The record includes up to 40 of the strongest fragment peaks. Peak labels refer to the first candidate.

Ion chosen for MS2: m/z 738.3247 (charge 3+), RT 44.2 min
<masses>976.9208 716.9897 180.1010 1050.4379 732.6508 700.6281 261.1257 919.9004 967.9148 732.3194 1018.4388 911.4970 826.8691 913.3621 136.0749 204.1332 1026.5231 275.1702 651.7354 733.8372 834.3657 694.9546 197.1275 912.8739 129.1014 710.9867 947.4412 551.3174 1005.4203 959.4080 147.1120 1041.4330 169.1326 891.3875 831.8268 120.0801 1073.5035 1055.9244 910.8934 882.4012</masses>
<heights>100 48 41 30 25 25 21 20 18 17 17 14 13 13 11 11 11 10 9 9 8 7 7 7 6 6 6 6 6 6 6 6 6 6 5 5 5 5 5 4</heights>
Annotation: 147.1120 (y1), 204.1332 (y2), 275.1702 (y3), 551.3174 (y5), 911.4970 (y9), 1026.5231 (y10), 826.8691 (y16 2+), 891.3875 (y17 2+), 919.9004 (y18 2+), 976.9208 (y19 2+), 1050.4379 (y20 2+), 700.6281 (y20 3+), 261.1257 (b2), 129.1014 (y1-H2O), 910.8934 (y18-H2O 2+), 967.9148 (y19-H2O 2+), 1018.4388 (y20-CH4SO 2+), 1041.4330 (y20-H2O 2+), 197.1275 (b2-CH4SO), 716.9897 (prec-CH4SO 3+), 732.3194 (prec-H2O 3+), 732.6508 (prec-NH3 3+), 120.0801 (immonium F), 136.0749 (immonium Y)
Best hit: IM(+15.99)NGEADAMSLDGGFVYIAGK, carrying a calcium ion in place of two protons (+37.947 Da) at an undetermined site (prob. 0.90)
Organism: Homo sapiens
Precursor neutral mass: 2211.952 Da

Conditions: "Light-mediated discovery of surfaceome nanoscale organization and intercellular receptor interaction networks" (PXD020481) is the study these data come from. Sample conditions: organism: Homo sapiens; material: purified holo-transferrin coupled to thiorhodamine singlet oxygen generator; biocytin-hydrazide: none; method: nanoLC reversed phase C18, Orbitrap Fusion Lumos, data-dependent acquisition. Proteolysis: trypsin. Fragmentation = HCD.